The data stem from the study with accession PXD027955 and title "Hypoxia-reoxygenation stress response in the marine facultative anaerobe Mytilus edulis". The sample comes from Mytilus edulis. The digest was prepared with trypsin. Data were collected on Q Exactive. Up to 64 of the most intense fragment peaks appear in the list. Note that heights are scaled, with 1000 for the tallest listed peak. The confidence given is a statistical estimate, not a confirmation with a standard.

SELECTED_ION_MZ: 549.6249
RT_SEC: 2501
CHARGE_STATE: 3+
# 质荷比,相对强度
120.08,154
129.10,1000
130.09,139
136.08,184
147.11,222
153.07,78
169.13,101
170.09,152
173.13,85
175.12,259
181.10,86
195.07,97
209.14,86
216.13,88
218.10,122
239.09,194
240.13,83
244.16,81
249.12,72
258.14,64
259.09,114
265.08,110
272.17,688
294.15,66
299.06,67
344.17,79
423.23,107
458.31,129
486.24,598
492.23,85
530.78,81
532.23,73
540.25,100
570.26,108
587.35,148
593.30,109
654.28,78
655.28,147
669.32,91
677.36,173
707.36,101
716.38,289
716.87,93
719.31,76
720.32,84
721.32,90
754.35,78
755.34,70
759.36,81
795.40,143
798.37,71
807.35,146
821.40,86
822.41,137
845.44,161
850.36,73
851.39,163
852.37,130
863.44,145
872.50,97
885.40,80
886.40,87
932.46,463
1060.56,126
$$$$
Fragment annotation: 175.12 [y1] | 458.31 [y4] | 587.35 [y5] | 845.44 [y7] | 423.23 [y7^2+] | 932.46 [y8] | 1060.56 [y9] | 530.78 [y9^2+] | 716.38 [y12^2+] | 216.13 [b2] | 707.36 [y12-H2O^2+]
Best match: SKEEIKSEEEAVIR
Certainty: firm
Alternatives: -
Modified residues: none | Formula: C69H119N19O27 | Intensity explained: 20% | Cleavages seen: 7 of 13 | Taxon: Mytilus edulis | Precursor neutral mass: 1645.853 Da
Probably co-isolated: NPSEVM(+15.99)FEK (2+, m/z 548.75): 147.11 [y1] | 570.26 [y4] | 669.32 [y5] | 798.37 [y6] | 885.40 [y7]